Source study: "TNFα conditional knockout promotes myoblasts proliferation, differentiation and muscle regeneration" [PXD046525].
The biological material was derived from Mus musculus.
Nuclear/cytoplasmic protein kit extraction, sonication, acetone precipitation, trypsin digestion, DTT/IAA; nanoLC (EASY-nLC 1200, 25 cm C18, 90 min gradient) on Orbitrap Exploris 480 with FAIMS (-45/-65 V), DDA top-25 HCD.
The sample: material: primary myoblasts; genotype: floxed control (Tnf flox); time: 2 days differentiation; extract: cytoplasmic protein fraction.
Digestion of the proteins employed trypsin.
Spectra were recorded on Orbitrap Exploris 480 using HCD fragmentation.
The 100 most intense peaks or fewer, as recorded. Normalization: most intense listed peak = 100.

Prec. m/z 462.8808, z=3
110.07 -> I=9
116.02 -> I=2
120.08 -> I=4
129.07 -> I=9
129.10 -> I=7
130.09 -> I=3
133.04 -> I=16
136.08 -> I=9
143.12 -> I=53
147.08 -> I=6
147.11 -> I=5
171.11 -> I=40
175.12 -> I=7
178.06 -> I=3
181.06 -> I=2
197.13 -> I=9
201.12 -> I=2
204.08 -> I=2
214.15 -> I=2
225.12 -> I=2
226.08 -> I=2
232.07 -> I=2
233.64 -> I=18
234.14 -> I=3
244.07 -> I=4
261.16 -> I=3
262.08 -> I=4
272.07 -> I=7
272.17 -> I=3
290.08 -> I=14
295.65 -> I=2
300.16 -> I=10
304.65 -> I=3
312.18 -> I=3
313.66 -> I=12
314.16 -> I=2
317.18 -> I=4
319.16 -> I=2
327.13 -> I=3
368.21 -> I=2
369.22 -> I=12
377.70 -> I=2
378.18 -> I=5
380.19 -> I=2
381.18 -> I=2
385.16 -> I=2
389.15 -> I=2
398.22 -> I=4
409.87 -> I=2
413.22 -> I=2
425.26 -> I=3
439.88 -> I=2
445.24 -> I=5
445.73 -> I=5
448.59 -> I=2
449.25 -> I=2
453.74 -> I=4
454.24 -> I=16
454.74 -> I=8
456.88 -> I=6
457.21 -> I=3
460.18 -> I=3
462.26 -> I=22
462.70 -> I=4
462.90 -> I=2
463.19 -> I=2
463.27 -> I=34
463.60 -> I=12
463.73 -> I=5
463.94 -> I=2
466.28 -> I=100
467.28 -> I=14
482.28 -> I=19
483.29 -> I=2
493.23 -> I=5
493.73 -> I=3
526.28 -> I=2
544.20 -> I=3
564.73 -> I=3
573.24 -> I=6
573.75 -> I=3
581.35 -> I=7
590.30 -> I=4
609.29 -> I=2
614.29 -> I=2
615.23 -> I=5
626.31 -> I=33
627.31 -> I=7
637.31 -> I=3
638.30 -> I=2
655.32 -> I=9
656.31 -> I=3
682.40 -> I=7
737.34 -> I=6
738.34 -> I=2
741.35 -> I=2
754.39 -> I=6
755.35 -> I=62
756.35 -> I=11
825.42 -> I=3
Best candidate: QLC[Carbamidomethyl]C[Carbamidomethyl]AVEQHNK 90%
Molecular formula: C55H91N19O19S2
Calculated monoisotopic mass: 1385.6180 Da
Mass error: +1.8 ppm
Bonds covered: 8 of 10
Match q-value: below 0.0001
Interpreted peaks: immonium C(cam) = 133.04; immonium H = 110.07; y5+ = 655.32; y1-H2O+ = 129.10; y9++ = 573.24; precursor-H2O+++ = 456.88; y6+ = 754.39; y1+ = 147.11; y8++ = 493.23; y3+ = 398.22; y9++ iso1 = 573.75; b4-H2O+ = 544.20; y7+ = 825.42; y1-NH3+ = 130.09; y9-NH3++ = 564.73; y2+ = 261.16; y5-H2O+ = 637.31; y8++ iso1 = 493.73; y5+ iso1 = 656.31; precursor-H2O+++ iso1 = 457.21; a2+ = 214.15; b3-NH3+ = 385.16; y7++ = 413.22; y5-H2O++ = 319.16; y6++ = 377.70; b2-NH3+ = 225.12; y5-NH3+ = 638.30